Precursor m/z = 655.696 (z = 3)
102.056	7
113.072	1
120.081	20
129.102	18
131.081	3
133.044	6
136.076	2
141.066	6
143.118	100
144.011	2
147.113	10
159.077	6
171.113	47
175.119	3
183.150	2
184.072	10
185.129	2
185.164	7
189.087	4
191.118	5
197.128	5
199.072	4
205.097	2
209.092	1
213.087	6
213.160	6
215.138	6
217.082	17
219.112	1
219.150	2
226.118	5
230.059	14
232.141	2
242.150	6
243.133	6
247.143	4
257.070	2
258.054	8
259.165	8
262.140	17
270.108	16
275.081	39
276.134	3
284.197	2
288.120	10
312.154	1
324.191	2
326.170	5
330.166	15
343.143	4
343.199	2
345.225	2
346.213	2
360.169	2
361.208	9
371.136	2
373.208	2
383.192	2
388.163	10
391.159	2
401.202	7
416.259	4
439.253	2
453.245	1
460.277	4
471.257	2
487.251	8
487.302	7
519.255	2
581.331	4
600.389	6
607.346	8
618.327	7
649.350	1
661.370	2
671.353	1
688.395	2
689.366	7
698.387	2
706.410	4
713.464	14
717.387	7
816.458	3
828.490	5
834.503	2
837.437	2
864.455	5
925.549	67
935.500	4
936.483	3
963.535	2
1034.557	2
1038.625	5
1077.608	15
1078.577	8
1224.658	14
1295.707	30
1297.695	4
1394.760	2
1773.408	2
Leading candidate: GLASELVAFGADKVFVVDK [0.99]
Modifications: none | Calculated monoisotopic mass: 1964.0619 Da | Intensity explained: 48% | Bond coverage: 13 of 18 | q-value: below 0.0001 | Protein: Electron transfer flavoprotein subunit alpha (etfA, A0A0B7GWC8) | Residues: 53-71 | Measured neutral mass: 1964.066 Da | Order not shown by the fragments: G1-L2, S4-L6, G10-D12
Ion assignments: 147.113 = y1; 262.140 = y2; 361.208 = y3; 460.277 = y4; 607.346 = y5; 706.410 = y6; 834.503 = y7; 1077.608 = y10; 1224.658 = y11; 1295.707 = y12; 1394.760 = y13; 171.113 = b2; 242.150 = b3; 129.102 = y1-H2O; 343.199 = y3-H2O; 688.395 = y6-H2O; 689.366 = y13-NH3 2+; 671.353 = b14-NH3 2+; 143.118 = a2; 270.108 = int. ASE-H2O; 276.134 = int. AFG; 284.197 = int. LVA; 288.120 = int. ASE; 312.154 = int. SEL-H2O; 330.166 = int. SEL; 346.213 = int. VFV; 391.159 = int. FGAD; 401.202 = int. LASE; 102.056 = imm. E; 120.081 = imm. F

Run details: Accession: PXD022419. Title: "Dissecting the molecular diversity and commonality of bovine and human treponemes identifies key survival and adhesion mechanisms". Sample conditions: material: cell pellet. enzyme=trypsin. For these measurements the instrument was Q Exactive.